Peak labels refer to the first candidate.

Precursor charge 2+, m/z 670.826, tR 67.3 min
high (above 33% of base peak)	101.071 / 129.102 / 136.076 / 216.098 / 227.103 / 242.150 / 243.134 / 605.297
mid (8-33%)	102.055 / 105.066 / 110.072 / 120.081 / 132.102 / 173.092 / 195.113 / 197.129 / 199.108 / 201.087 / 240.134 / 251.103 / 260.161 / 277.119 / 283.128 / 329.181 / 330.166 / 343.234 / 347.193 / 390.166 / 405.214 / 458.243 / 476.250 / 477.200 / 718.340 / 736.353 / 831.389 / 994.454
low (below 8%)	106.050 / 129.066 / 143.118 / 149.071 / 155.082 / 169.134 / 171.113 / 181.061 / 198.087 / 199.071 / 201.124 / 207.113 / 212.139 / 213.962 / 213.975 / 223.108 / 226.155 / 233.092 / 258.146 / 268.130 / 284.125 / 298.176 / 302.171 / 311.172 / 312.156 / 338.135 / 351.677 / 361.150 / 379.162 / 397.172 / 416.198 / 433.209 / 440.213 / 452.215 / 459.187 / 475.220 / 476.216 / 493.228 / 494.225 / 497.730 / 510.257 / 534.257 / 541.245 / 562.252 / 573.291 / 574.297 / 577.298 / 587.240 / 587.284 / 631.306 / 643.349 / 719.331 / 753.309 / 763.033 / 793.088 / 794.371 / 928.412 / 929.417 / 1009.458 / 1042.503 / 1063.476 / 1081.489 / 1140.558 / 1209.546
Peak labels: Imm-Q at 101.071, Imm-E at 102.055, Imm-F at 120.081, y1 at 132.102, Imm-Y at 136.076, a2 at 173.092, int SQ-H2O at 198.087, int EP-CO at 199.108, b2 at 201.087, int SQ at 216.098, int YS-CO at 223.108, int EP at 227.103, int YS-H2O at 233.092, int EK-H2O at 240.134, y2-H2O at 242.150, y2-NH3 at 243.134, int YS at 251.103, int EK at 258.146, y2 at 260.161, int FE at 277.119, b3-H2O at 311.172, b3-NH3 at 312.156, b3 at 329.181, y3-NH3 at 330.166, y3 at 347.193, b6++ at 351.677, int YSQ-H2O at 361.150, int YSQ at 379.162, int PEY at 390.166, int EKF at 405.214, b7++ at 416.198, b4-H2O at 458.243, b4 at 476.250, int PEYS at 477.200, y4-NH3 at 493.228, b8++ at 497.730, y4 at 510.257, int EKFE at 534.257, b9++ at 541.245, a5 at 577.298, b5-H2O at 587.284, b5 at 605.297, y6-H2O at 718.340, y6-NH3 at 719.331, y6 at 736.353, b7 at 831.389, b8 at 994.454, b9-H2O at 1063.476, b9 at 1081.489, y9 at 1140.558, b10 at 1209.546
Potential peptides: {"AEKFEPEYSQI": 0.99}
Modifications: none; Matched intensity: 70%; Bonds covered: 9 of 10

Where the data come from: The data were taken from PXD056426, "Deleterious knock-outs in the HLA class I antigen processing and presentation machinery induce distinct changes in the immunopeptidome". Species of origin: Homo sapiens. Experimental condition: strain: HAP1; material: cultured cells; extract: HLA class I immunopeptides (W6/32 immunoprecipitation). The spectra come from peptides that were not subjected to protease digestion. Instrument: Q Exactive HF, HCD.